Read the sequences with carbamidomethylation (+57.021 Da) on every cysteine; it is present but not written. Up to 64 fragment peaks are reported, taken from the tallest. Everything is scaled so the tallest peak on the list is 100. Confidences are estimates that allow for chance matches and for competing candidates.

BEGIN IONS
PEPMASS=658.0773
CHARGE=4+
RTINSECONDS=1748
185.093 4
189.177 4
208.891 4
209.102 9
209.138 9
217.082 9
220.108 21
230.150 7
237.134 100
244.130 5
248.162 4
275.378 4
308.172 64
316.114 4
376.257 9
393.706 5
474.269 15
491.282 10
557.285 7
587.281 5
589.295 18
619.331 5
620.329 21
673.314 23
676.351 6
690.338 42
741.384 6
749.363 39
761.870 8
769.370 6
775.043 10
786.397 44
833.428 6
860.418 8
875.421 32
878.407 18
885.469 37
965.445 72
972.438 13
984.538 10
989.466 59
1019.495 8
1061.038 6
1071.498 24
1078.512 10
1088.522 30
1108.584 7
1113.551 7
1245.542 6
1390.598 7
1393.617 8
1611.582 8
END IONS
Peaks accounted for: y2 +TK at 248.162, y3 +K at 376.257, y4 +D at 491.282, y5 +E at 620.329, y6 +E at 749.363, y7 +E at 878.407, y8 +S at 965.445, y9 +L at 1078.512, y12 +DEA at 1393.617, b2 +VH at 237.134, b3 +A at 308.172, b11 at 1108.584, b13^2 +KD at 676.351, y2-H2O at 230.150, a2 at 209.138, internal-PS at 185.093, internal-HA at 209.102, internal-SE at 217.082, internal-KD at 244.130, internal-DEA at 316.114
Proposed sequence: VHAPSTTEATLKDEALSEEEDKTK [0.99]
Formula: C110H181N29O45; Monoisotopic mass: 2628.2766 Da; Mass error: +1.3 ppm; Bond coverage: 13 of 23; Protein match: AMP-activated protein kinase glycogen-binding domain-containing protein (SMACR_07073, A0A8S8ZLW7); Location: 218-241; Protein's organism: Sordaria macrospora; Stretches of unproven order: V1-H2, P4-L11, E14-A15, T23-K24

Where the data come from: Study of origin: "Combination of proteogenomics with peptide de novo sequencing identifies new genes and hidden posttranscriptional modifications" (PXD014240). The sample was obtained from Sordaria macrospora. Experimental condition: strain: R19027 (wild type); genotype: wild type; genome: PRJNA391581; material: mycelium; time: 7 days; medium: BMM liquid medium; method: trypsin digestion, pH 8. Protease used: trypsin.